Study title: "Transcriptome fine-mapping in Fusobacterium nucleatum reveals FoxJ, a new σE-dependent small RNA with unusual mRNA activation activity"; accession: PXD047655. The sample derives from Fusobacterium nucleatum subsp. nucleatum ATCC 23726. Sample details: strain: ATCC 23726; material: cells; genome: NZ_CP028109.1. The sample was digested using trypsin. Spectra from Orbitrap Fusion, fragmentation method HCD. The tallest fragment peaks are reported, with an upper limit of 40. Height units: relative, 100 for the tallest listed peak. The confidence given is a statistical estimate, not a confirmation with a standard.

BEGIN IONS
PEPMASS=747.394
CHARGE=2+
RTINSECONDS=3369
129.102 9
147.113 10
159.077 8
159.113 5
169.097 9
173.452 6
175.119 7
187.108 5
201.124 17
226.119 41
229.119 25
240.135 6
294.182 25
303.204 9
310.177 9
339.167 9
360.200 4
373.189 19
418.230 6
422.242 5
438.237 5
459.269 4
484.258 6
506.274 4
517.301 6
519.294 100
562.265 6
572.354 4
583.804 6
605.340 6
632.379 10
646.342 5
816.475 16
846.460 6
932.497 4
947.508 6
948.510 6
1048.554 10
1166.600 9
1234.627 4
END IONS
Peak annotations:
mz,ion
129.10,y1-H2O
147.11,y1
201.12,a2
229.12,b2
310.18,b3-H2O
562.27,y4
583.80,y10 2+
1166.60,y10
Putative IDs:
  VEVPGTIHVHYDK - 90%
Mods: none
Molecular formula: C68H104N18O20
Theoretical neutral mass: 1492.7674 Da
Intensity explained: 20%
Protein: Glutaconyl-CoA decarboxylase subunit alpha (gcdA, D5RC23)
Observed mass: 1492.773 Da
Order not shown by the fragments: V1-E2, P4-V9, H10-D12